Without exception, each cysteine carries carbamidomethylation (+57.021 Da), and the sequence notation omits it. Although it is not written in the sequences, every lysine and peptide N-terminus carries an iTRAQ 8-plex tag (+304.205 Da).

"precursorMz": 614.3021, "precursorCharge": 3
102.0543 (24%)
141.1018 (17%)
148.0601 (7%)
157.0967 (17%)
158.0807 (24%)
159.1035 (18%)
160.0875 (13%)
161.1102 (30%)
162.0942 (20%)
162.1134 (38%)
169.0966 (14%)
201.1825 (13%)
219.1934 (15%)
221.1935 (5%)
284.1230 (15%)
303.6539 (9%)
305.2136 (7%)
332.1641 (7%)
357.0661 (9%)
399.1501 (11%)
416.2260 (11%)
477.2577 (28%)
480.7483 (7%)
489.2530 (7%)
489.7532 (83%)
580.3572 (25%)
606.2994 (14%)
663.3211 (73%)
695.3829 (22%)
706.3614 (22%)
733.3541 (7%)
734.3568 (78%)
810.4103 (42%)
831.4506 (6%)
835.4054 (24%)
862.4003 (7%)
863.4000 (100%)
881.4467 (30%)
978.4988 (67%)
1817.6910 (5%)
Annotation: y1 148.06, y2 580.36, y3 695.38, y4 810.41, y5 881.45, y6 978.50, y6++ 489.75, b2 477.26, b3 606.30, b4 663.32, b5 734.36, b6 863.40, y6-H2O++ 480.75, a5 706.36, a6 835.41, internal PA-CO 141.10, internal PA 169.10, internal PAD 284.12, internal PADD 399.15, internal PADDK 831.45, immonium E 102.05, whole tag 305.21
Best match: GDEGAEPADDKE, probability 99%
Mods: only the fixed ones
Formula: C62[13C]14H121N19[15N]2O31
Theoretical neutral mass: 1839.8948 Da
Precursor error: -5.6 ppm
Matched intensity: 74%

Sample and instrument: The sample comes from Phaeodactylum tricornutum. Recorded for this sample: material: cells; fraction: fraction 4. MS used: LTQ Orbitrap Velos.